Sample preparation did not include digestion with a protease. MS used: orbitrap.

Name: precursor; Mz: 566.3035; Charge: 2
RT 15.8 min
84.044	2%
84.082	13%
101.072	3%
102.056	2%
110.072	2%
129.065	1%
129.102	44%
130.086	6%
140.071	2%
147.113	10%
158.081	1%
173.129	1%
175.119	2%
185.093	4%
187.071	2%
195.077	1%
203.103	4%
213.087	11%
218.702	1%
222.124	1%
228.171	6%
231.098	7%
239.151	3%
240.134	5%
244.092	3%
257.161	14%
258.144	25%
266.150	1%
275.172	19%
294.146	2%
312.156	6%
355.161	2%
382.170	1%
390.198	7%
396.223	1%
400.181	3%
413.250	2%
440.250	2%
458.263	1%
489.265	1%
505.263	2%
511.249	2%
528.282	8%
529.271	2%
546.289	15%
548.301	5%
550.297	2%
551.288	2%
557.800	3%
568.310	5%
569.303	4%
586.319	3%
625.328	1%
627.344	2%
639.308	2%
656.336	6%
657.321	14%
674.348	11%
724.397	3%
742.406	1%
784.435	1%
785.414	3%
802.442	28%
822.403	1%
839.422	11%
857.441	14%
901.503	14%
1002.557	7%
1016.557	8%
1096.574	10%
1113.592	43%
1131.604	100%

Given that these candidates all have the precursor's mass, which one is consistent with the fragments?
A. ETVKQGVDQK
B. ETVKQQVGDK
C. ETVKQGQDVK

Answer: A

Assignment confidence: 99%
What each peak is:
m/z 147.113: y1
m/z 275.172: y2
m/z 390.198: y3
m/z 489.265: y4
m/z 546.289: y5
m/z 674.348: y6
m/z 802.442: y7
m/z 901.503: y8
m/z 1002.557: y9
m/z 231.098: b2
m/z 458.263: b4
m/z 586.319: b5
m/z 742.406: b7
m/z 857.441: b8
m/z 129.102: y1-18
m/z 130.086: y1-17
m/z 257.161: y2-18
m/z 258.144: y2-17
m/z 528.282: y5-18
m/z 656.336: y6-18
m/z 657.321: y6-17
m/z 784.435: y7-18
m/z 785.414: y7-17
m/z 213.087: b2-18
m/z 312.156: b3-18
m/z 440.250: b4-18
m/z 568.310: b5-18
m/z 625.328: b6-18
m/z 724.397: b7-18
m/z 839.422: b8-18
m/z 102.056: a1
m/z 203.103: a2
m/z 1131.604: prec
m/z 228.171: VK internal
m/z 244.092: DQ internal
m/z 400.181: QGVD internal
m/z 413.250: VKQG internal
m/z 84.044: immonium E-18
m/z 84.082: immonium K-17
m/z 101.072: immonium Q